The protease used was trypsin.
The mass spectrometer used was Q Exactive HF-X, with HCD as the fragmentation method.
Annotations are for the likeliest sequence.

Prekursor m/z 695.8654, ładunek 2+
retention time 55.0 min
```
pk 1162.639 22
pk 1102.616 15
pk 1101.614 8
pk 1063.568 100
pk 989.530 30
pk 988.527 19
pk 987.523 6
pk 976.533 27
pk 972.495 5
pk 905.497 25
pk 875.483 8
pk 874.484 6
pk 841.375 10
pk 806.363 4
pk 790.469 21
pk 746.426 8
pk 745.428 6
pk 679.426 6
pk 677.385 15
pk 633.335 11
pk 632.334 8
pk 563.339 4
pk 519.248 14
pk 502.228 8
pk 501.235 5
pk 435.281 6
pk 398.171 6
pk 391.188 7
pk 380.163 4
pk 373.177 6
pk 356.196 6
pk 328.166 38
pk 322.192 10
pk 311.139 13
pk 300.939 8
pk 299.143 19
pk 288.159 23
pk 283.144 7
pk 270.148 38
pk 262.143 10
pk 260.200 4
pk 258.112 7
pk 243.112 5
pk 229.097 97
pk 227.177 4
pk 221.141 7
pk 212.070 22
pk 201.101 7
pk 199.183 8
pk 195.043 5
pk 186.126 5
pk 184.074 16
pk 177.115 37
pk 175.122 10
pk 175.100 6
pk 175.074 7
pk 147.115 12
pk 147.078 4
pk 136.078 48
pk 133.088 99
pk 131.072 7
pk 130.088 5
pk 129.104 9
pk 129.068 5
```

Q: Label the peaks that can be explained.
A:
175.12  y_1
322.19  y_2
435.28  y_3
563.34  y_4
677.39  y_5
790.47  y_6
905.50  y_7
976.53  y_8
1063.57  y_9
1162.64  y_10
229.10  b_2
328.17  b_3
212.07  b_2-NH3
311.14  b_3-NH3
398.17  b_4-NH3
201.10  a_2
243.11  int(NQ)
356.20  int(LNQ)
373.18  int(VSAD)

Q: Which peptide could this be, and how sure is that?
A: NNVSADLNQLFR
Reliability: 99%
Could also be: none

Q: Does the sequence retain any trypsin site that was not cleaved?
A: Zero missed sites.

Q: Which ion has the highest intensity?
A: Identity of m/z 1063.568: y_9 - the last 9 residues (SADLNQLFR), charge 1+.